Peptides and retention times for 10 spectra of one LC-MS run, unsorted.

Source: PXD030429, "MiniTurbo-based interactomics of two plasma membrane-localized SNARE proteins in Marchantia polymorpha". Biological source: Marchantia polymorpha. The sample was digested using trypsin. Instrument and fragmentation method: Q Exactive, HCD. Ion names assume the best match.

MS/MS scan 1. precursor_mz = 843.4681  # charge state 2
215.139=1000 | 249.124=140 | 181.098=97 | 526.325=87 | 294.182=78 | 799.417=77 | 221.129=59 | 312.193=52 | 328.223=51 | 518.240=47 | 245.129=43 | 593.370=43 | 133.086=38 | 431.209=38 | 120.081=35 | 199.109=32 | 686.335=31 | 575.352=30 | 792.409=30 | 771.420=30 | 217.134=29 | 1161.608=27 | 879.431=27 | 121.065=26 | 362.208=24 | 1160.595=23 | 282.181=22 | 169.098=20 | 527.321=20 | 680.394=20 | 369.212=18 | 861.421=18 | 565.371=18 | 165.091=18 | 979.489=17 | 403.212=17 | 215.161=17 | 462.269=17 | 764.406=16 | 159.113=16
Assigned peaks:
immonium F: 120.081
internal PA: 169.098
internal PT-H2O: 181.098
internal PT: 199.109
y(2): 215.139
internal PF-CO: 217.134
a(2): 221.129
internal PF: 245.129
b(2): 249.124
internal PAL: 282.181
internal LPT-H2O: 294.182
internal LPT: 312.193
y(3): 328.223
b(3): 362.208
internal SPAL: 369.212
internal PFW: 431.209
internal PFWS: 518.240
y(5): 526.325
internal PALPTL: 593.370
internal PFWSPA: 686.335
b(6): 792.409
Best candidate: TFLPFWSPALPTLPV, 99%
tR = 101.8 min

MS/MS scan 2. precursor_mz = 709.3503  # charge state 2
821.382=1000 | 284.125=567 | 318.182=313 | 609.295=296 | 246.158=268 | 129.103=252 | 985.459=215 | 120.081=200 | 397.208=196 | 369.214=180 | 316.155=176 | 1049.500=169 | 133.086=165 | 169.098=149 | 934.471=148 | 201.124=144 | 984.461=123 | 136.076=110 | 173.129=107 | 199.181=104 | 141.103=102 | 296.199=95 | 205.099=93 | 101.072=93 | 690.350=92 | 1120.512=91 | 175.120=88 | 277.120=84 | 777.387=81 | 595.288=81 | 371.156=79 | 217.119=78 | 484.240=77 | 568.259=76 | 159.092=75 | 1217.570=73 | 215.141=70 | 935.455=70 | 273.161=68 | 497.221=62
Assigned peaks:
immonium F: 120.081
internal PA-CO: 141.103
internal PA: 169.098
a(2): 173.129
y(1): 175.120
b(2): 201.124
y(2): 246.158
internal PAD: 284.125
b(4): 369.214
internal SPAD: 371.156
internal PADL: 397.208
b(5): 484.240
y(5): 595.288
y(11)^2: 609.295
y(7): 821.382
y(8): 934.471
y(9): 1049.500
y(10): 1120.512
y(11): 1217.570
Best candidate: ISPADLPESFDAR, 99%
tR = 74.1 min

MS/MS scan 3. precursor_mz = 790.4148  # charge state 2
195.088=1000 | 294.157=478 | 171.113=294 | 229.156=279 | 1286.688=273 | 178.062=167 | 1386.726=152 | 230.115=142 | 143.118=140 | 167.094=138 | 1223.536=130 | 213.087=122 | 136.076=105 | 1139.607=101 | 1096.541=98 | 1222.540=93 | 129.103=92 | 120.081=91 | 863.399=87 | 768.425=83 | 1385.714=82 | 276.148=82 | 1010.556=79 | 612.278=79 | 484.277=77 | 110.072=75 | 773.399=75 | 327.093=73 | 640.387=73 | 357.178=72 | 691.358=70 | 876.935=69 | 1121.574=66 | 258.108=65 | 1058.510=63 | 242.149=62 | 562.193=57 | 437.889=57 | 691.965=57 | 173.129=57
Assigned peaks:
immonium H: 110.072
immonium F: 120.081
a(2): 167.094
b(2): 195.088
y(2): 229.156
internal IQ: 242.149
b(3)-H2O: 276.148
b(3): 294.157
y(5): 484.277
y(6): 640.387
y(7): 768.425
y(9): 1010.556
b(9): 1096.541
y(10)-H2O: 1121.574
y(10): 1139.607
y(11): 1286.688
Best candidate: GHVFEEIQRPGTPL, 99%
tR = 64.6 min

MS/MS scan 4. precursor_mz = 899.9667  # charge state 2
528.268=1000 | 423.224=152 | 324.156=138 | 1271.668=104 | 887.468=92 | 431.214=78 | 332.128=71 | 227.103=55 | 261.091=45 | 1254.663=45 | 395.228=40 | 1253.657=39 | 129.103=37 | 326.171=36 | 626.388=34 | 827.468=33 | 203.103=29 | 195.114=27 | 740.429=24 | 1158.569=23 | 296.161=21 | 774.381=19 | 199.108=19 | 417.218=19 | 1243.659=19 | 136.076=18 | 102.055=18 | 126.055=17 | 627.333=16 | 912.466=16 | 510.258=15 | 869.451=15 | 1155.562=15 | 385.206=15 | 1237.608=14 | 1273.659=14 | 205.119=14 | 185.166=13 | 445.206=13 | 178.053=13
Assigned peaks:
immonium E: 102.055
internal PP: 195.114
internal PT: 199.108
y(2): 205.119
internal PE: 227.103
b(2): 261.091
internal PPE: 324.156
internal PEV: 326.171
b(3): 332.128
internal PTSV: 385.206
internal VPPE: 423.224
y(4): 431.214
y(5)-H2O: 510.258
y(5): 528.268
y(6): 627.333
b(7): 774.381
b(8)-H2O: 869.451
b(8): 887.468
y(9): 912.466
b(12)-H2O: 1253.657
b(12)-H2O M+1: 1254.663
b(12): 1271.668
Best candidate: MEAISNKLPTSVPPEVS, 99%
tR = 73.8 min

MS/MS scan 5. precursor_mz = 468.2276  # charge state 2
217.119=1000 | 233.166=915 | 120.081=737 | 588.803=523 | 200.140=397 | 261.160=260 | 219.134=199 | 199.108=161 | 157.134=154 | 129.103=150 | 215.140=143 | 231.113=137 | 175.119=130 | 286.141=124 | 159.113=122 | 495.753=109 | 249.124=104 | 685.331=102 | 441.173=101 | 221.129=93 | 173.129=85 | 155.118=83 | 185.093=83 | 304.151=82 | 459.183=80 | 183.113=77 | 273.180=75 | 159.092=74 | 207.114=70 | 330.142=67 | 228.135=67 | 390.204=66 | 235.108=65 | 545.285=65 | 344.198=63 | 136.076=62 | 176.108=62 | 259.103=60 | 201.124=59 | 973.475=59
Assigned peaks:
immonium F: 120.081
internal SP: 185.093
y(2)-H2O: 199.108
y(2): 217.119
a(2): 233.166
internal GNS: 259.103
b(2): 261.160
y(3)-H2O: 286.141
y(3): 304.151
internal AGNS: 330.142
b(3): 390.204
Best candidate: FIEAGNSPT, 95%
tR = 37.2 min

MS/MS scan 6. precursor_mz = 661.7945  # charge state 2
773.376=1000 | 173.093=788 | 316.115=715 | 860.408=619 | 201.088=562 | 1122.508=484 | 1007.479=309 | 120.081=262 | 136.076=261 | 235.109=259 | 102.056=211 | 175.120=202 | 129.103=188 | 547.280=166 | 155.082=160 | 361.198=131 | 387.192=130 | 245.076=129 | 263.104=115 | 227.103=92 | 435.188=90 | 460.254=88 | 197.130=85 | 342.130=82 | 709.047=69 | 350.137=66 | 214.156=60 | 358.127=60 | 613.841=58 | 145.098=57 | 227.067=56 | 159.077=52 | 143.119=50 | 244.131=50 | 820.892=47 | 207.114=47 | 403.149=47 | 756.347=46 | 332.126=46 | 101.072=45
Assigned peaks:
immonium E: 102.056
immonium F: 120.081
a(2): 173.093
y(1): 175.120
b(2): 201.088
internal FS-CO: 207.114
internal ED-H2O: 227.067
internal PE: 227.103
internal FS: 235.109
internal ED: 245.076
internal DF: 263.104
b(3): 316.115
internal DFS-H2O: 332.126
internal DFS: 350.137
y(2): 361.198
y(5)^2: 387.192
y(3): 547.280
y(5)-NH3: 756.347
y(5): 773.376
y(6): 860.408
y(7): 1007.479
y(8): 1122.508
Best candidate: AEDFSPEWWR, 99%
tR = 79.0 min

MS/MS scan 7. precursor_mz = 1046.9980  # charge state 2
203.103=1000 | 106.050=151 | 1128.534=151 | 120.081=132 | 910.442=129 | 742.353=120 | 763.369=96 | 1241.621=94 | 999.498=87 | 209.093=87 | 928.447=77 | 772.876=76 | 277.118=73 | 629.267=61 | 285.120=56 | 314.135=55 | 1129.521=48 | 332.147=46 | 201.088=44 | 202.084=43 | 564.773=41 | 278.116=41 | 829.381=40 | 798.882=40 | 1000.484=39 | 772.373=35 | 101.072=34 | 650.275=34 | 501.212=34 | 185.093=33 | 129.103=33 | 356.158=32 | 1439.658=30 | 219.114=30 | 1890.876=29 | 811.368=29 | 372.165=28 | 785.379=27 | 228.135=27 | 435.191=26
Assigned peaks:
immonium Q: 101.072
y(1): 106.050
immonium F: 120.081
y(2)-H2O: 185.093
internal AE: 201.088
internal NS: 202.084
y(2): 203.103
internal AF: 219.114
internal FE: 277.118
y(3)-H2O: 314.135
y(3): 332.147
b(3): 372.165
internal SAFE: 435.191
b(4): 501.212
b(10)^2: 564.773
b(5): 629.267
b(6): 742.353
b(14)-H2O^2: 763.369
b(14)^2: 772.373
b(15)-H2O^2: 798.882
b(7)-H2O: 811.368
b(7): 829.381
b(8)-H2O: 910.442
b(8): 928.447
b(9): 999.498
b(10): 1128.534
b(11): 1241.621
b(13)-NH3: 1439.658
b(17): 1890.876
Best candidate: AYHEQLSVAEITNSAFEPS, 99%
tR = 80.2 min

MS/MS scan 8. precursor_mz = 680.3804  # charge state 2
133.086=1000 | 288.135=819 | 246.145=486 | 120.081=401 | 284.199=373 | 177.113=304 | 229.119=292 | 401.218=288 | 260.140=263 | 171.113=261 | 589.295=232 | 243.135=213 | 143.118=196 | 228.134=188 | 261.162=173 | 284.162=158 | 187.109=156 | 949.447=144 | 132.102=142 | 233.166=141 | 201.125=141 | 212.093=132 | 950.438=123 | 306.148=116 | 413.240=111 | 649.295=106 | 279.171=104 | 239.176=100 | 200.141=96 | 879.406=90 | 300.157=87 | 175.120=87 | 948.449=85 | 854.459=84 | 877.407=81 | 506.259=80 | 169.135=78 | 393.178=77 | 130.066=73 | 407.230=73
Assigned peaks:
immonium F: 120.081
y(1): 132.102
a(2): 143.118
b(2): 171.113
y(2)-H2O: 228.134
y(2)-NH3: 229.119
y(2): 246.145
internal PVS: 284.162
b(3): 284.199
internal SAF-H2O: 288.135
internal SAF: 306.148
internal SSAF: 393.178
b(4): 413.240
internal PVSSAF: 589.295
b(9): 854.459
Best candidate: GLIEPVSSAFINL, 99%
tR = 95.1 min

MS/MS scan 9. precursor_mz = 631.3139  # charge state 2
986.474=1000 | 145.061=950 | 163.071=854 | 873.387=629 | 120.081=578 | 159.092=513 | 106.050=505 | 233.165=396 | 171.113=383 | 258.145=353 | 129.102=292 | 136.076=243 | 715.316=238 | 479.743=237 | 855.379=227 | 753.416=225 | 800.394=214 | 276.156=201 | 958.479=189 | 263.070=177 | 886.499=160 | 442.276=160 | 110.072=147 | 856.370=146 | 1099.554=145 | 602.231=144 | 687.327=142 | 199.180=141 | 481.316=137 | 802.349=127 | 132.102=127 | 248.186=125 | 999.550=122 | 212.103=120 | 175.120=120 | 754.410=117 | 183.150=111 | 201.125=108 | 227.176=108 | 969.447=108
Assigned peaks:
y(1): 106.050
immonium H: 110.072
immonium Y: 136.076
y(2)-H2O: 145.061
immonium W: 159.092
y(2): 163.071
internal LG: 171.113
internal LL-CO: 199.180
internal IS: 201.125
internal LL: 227.176
y(3)-H2O: 258.145
y(3): 276.156
b(4): 602.231
a(5): 687.327
b(5): 715.316
b(6): 802.349
b(7)-H2O: 855.379
b(7): 873.387
a(8): 958.479
b(8): 986.474
b(9): 1099.554
Best candidate: WYDHISALLGS, 99%
tR = 81.8 min

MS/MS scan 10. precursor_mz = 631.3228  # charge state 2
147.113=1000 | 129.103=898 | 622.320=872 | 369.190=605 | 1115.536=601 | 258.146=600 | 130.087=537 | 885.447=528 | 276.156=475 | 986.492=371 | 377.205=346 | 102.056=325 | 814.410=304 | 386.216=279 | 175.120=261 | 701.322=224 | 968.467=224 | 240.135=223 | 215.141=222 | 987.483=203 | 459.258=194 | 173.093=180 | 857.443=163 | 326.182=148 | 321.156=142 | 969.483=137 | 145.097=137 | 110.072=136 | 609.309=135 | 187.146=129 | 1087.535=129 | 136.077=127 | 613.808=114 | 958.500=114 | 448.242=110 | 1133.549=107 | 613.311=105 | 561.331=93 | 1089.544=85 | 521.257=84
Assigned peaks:
immonium E: 102.056
y(1)-H2O: 129.103
y(1)-NH3: 130.087
a(2): 145.097
y(1): 147.113
b(2): 173.093
y(2)-H2O: 258.146
y(2): 276.156
y(3): 377.205
y(4): 448.242
y(8)^2: 459.258
y(5): 561.331
precursor-H2O^2: 622.320
b(7): 701.322
b(8): 814.410
b(9): 885.447
a(10): 958.500
b(10): 986.492
a(11): 1087.535
b(11): 1115.536
Best candidate: ATGDRAELATEK, 99%
tR = 15.4 min